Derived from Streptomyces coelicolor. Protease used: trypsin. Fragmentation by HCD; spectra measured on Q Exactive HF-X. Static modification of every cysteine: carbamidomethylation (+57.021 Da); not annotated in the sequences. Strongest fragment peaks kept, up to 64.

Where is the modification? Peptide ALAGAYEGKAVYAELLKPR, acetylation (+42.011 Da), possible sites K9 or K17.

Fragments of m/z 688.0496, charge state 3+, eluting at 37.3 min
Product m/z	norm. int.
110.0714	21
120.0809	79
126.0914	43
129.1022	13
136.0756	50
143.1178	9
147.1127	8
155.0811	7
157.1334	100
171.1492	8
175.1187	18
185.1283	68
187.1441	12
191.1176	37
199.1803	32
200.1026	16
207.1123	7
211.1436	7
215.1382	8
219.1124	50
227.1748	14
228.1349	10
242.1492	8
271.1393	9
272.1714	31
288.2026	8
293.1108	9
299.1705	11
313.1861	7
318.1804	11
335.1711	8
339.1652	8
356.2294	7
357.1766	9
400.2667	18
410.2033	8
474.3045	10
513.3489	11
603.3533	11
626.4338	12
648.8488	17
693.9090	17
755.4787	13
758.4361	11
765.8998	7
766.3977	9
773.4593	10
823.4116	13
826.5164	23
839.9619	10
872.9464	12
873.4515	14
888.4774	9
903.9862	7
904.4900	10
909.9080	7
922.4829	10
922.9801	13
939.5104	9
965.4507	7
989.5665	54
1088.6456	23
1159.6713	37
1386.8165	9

The evidence from y8 at 989.5665, y9 at 1088.6456 and y10 at 1159.6713 fits K9 and not K17. So it is K9: ALAGAYEGK[Acetyl]AVYAELLKPR.

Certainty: firm
Fragment matches:
Imm-K(ac)-NH3 126.0914
Imm-Y 136.0756
Imm-K(ac) 143.1178
a2 157.1334
y1 175.1187
b2 185.1283
int. LL-CO 199.1803
int. AGA 200.1026
int. LL 227.1748
int. GK[Acetyl] 228.1349
int. K[Acetyl]A 242.1492
y2 272.1714
int. YE 293.1108
int. GK[Acetyl]A 299.1705
b4 313.1861
int. EGK[Acetyl]-H2O 339.1652
int. EGK[Acetyl] 357.1766
y3 400.2667
y4 513.3489
y5 626.4338
y12 2+ 693.9090
y6 755.4787
y13 2+ 758.4361
b15-H2O 2+ 766.3977
y7 826.5164
y14 2+ 839.9619
y16 2+ 903.9862
y16 2+ M+1 904.4900
y17 2+ 939.5104
y8 989.5665
y9 1088.6456
y10 1159.6713
y12 1386.8165